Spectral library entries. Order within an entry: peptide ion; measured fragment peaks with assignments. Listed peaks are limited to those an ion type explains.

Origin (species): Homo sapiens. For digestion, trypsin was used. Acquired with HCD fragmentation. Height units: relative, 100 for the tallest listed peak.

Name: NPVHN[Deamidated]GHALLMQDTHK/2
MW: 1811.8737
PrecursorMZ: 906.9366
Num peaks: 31
129.101 26 y1-H2O
147.112 18 y1
212.101 66 b2
239.111 39 TH internal
244.092 21 QD internal
253.091 27 HN[Deamidated] internal
266.160 23 y2-H2O
284.169 76 y2
293.158 46 b3-H2O
294.142 88 b3-NH3
310.113 18 HN[Deamidated]G internal
311.169 100 b3
385.217 51 y3
420.233 26 a4
431.202 21 b4-NH3
448.226 60 b4
500.243 29 y4
563.257 18 b5
628.302 25 y5
683.333 18 y12++
742.858 24 y13-H2O++
751.857 54 y13++
759.337 53 y6
872.421 34 y7
897.941 25 parent-H2O++
941.458 20 b9
985.508 27 y8
1056.542 32 y9
1250.619 64 y11
1365.648 92 y12
1502.705 62 y13
Assignment confidence: good

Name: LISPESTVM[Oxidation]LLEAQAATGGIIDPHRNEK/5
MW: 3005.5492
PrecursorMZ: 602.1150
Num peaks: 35
101.070 11 imm(Q)
129.101 12 y1-H2O
147.111 15 y1
199.179 96 a2
200.102 12 AQ internal
201.122 6 IS internal
215.137 13 LE-CO internal
227.174 46 b2
233.130 6 M[Oxidation]L-CO internal
243.133 20 LE internal
261.124 14 M[Oxidation]L internal
311.131 10 EAQ-H2O internal
314.204 15 b3
329.144 6 EAQ internal
390.707 56 y6++
589.812 13 y10++
618.324 67 y11++
668.847 100 y12++
695.363 19 y13-H2O++
704.366 44 y13++
710.367 14 b7-H2O
728.378 12 b7
730.872 20 y14-H2O++
739.884 44 y14++
780.406 59 y6
795.399 12 y15-NH3++
795.898 17 y15-NH3++ isotope
830.422 18 y16-H2O++
839.438 20 y16++
894.939 14 y17-H2O++
895.443 30 y7
903.944 15 y17++
960.487 18 y18++
974.471 14 b9
1087.552 10 b10
Assignment confidence: firm

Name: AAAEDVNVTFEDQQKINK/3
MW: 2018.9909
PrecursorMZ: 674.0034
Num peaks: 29
120.081 6 imm(F)
129.102 23 y1-H2O
130.086 8 y1-NH3
143.082 28 b2
147.113 21 y1
173.093 9 AE-CO internal
186.124 10 a3
187.108 11 DV-CO internal
201.088 12 AE internal
214.119 22 b3
215.103 5 DV internal
244.130 6 y2-NH3
245.077 7 ED internal
261.156 16 y2
315.166 17 a4
316.114 18 AED internal
329.146 14 DVN internal
343.161 100 b4
374.242 7 y3
458.191 5 b5
502.338 8 y4
625.823 7 y10++
758.453 4 y6
873.485 11 y7
1002.528 9 y8
1149.595 13 y9
1233.624 4 y10-NH3
1250.638 26 y10
1463.759 6 y12
Assignment confidence: firm